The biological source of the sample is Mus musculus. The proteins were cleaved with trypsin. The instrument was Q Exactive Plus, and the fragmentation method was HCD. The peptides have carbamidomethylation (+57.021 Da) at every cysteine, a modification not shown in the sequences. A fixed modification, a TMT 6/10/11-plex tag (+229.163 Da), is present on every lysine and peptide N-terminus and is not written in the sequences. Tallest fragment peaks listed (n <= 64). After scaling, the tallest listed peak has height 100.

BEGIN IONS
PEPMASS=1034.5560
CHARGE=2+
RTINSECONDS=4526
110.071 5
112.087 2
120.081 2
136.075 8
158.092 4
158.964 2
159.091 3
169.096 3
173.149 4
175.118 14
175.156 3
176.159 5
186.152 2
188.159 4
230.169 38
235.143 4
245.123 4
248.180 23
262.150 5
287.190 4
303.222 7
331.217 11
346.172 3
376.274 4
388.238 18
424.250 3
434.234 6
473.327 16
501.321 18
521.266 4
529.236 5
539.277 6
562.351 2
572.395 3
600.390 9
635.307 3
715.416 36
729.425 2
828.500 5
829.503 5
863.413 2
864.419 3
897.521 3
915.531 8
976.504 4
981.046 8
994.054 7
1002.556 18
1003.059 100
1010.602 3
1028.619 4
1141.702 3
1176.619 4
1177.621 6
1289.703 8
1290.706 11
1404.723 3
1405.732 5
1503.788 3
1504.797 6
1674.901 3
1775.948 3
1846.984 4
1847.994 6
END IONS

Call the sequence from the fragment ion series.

Given a precursor m/z of 1034.5560 and a charge of 2+, the neutral mass equals 2067.097 Da.

y-ion ladder, read starting at the C-terminus, from H2O plus a proton (19.018):
y1 175.118: +156.100 = R
y2 262.150: +87.032 = S
y4 434.234: +172.084 = possibly A + T
y5 521.266: +87.032 = S
From the last y ion up to MH+: 1546.84 = residues not identified by this step

b ladder from the N-terminus, baseline proton = 1.007:
b1 331.217: +330.210 = T with the terminal +229.16
b2 388.238: +57.021 = G
b3 501.321: +113.083 = L/I
b4 600.390: +99.069 = V
b5 715.416: +115.026 = D
b6 828.500: +113.084 = L/I
b7 915.531: +87.031 = S
b8 1028.619: +113.088 = L/I
b9 1141.702: +113.083 = L/I

Joining the ladders at b 1141.702 and y 521.266: 406.14 = residues not identified by this step

These steps get as far as TGLVDLSLL<406.14>S<172.084>SR, leaving the gaps open. L is written for L/I.

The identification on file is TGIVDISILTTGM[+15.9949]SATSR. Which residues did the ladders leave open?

Gap 406.14 -> TTGM[+15.9949] (406.152)
Gap 172.084 -> AT (172.085)
Peptide mass: 2067.108 Da (calculated).

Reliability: very high
Peak identities: y1 at 175.118, y2 at 262.150, y4 at 434.234, y5 at 521.266, b1 at 331.217, b2 at 388.238, b3 at 501.321, b4 at 600.390, b5 at 715.416, b6 at 828.500, b7 at 915.531, b8 at 1028.619, b9 at 1141.702, y1-NH3 at 158.092, y2-NH3 at 245.123, y3-NH3 at 346.172, y9-CH4SO at 863.413, y10-CH4SO at 976.504, y12-CH4SO at 1176.619, y13-CH4SO at 1289.703, y14-CH4SO at 1404.723, y15-CH4SO at 1503.788, b7-H2O at 897.521, b8-H2O at 1010.602, a1 at 303.222, a3 at 473.327, a4 at 572.395, precursor-CH4SO++ at 1002.556, immonium R-NH3 at 112.087, tag ion at 230.169, b6 isotope at 829.503, y12-CH4SO isotope at 1177.621, y13-CH4SO isotope at 1290.706, y14-CH4SO isotope at 1405.732